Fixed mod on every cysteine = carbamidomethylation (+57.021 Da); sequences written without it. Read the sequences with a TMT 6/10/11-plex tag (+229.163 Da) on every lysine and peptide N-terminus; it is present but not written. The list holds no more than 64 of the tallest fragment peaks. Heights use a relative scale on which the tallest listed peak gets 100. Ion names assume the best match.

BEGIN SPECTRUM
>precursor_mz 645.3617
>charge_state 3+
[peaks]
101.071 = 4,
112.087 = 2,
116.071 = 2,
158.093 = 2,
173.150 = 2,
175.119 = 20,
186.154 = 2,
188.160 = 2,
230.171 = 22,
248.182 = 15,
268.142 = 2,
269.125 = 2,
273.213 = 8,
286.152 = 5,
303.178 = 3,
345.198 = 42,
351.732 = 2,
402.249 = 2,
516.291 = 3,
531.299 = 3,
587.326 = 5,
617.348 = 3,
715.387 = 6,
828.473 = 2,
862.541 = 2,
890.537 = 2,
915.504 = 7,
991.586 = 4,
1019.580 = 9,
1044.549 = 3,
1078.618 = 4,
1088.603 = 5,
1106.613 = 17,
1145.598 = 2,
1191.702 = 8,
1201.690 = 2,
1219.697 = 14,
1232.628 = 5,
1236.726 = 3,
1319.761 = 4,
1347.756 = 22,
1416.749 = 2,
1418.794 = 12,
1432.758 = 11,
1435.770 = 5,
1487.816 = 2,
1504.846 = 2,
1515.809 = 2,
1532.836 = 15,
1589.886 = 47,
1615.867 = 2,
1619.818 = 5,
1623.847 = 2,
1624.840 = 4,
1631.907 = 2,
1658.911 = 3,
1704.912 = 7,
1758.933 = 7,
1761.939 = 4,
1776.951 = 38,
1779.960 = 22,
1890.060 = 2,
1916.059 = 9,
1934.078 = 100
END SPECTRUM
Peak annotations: y1 +R at 175.119 | y2 +Q at 303.178 | y3 +V at 402.249 | y4 +N at 516.291 | y5 +A at 587.326 | y6 +Q at 715.387 | y7 +L at 828.473 | y8 +S at 915.504 | y9 +E at 1044.549 | y10 +T at 1145.598 | y11 +S at 1232.628 | y12 +K at 1589.886 | b1 +N(+0.98) at 345.198 | b2^2+ +K at 351.732 | b4 +ST at 890.537 | b5 +E at 1019.580 | b6 +S at 1106.613 | b7 +L at 1219.697 | b8 +Q at 1347.756 | b9 +A at 1418.794 | b10 +N at 1532.836 | b11 +V at 1631.907 | y1-NH3 at 158.093 | y2-NH3 at 286.152 | b6-H2O at 1088.603 | b7-H2O at 1201.690 | b10-NH3 at 1515.809 | a4 at 862.541 | a5 at 991.586 | a6 at 1078.618 | a7 at 1191.702 | a8 at 1319.761 | a10 at 1504.846 | precursor at 1934.078 | Imm-Q at 101.071 | Imm-R-NH3 at 112.087 | intact tag at 230.171
Proposed peptide: N(+0.98)KSTESLQANVQR
Conf.: 99%
Close rivals: none
Chemical formula: C75[13C]8H142N22[15N]2O28
Precursor error: -0.1 ppm
Bond coverage: 12 of 12
Species: Homo sapiens
Measured neutral mass: 1933.063 Da

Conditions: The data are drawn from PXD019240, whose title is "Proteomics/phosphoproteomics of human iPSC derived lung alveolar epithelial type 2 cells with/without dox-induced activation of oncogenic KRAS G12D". Material from Homo sapiens was analysed. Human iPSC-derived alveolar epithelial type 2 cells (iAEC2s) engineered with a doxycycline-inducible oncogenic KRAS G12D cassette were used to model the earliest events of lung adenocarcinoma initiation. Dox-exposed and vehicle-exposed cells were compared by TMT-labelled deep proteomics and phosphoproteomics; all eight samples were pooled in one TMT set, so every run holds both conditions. Conditions of this sample: strain: iPSC line with NKX2-1 GFP and SFTPC tdTomato reporters; material: iPSC-derived alveolar epithelial type 2 cells; genotype: doxycycline-inducible KRAS G12D in AAVS1; extract: whole proteome; tmt mix: doxycycline vs vehicle. The peptides result from digestion with trypsin. Data acquired on Q Exactive HF-X. Multiply charged fragments may be listed at their singly charged m/z, since the data were charge-deconvoluted.